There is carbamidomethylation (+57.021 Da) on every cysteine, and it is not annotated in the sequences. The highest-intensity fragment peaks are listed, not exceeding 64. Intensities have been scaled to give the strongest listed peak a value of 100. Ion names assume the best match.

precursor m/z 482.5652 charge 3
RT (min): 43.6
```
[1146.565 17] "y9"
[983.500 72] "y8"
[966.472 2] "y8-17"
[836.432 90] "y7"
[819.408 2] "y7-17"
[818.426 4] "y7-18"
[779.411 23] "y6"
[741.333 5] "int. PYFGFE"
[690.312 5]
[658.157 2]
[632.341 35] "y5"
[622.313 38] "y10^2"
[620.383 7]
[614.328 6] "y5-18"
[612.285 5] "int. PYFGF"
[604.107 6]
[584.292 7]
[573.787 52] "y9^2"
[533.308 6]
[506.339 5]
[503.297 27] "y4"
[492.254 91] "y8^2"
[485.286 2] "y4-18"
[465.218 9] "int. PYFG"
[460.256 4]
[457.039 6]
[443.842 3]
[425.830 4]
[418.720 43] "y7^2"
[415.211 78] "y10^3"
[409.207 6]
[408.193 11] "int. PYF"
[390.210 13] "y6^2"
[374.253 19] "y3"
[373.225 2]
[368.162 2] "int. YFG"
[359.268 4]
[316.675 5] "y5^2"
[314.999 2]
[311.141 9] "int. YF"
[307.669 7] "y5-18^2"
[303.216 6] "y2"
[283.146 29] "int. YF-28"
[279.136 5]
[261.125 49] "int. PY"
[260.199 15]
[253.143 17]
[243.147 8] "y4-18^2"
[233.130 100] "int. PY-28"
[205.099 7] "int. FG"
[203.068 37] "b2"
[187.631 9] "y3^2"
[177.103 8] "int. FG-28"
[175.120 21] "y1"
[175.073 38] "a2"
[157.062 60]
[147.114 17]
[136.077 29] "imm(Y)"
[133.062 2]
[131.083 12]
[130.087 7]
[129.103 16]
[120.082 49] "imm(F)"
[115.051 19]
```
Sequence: SDPYFGFEEAKR
Confidence in the match: 0.99
PTMs: none | Chemical formula: C66H92N16O21 | Calculated mass: 1444.6623 Da | Mass error: +7.9 ppm | Matched intensity: 82% | Backbone bonds with an ion: 10 of 11 | Precursor neutral mass: 1444.674 Da | Order not fixed by the main ion series: S1-D2

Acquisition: organism=Homo sapiens. MS/MS fragmentation: HCD.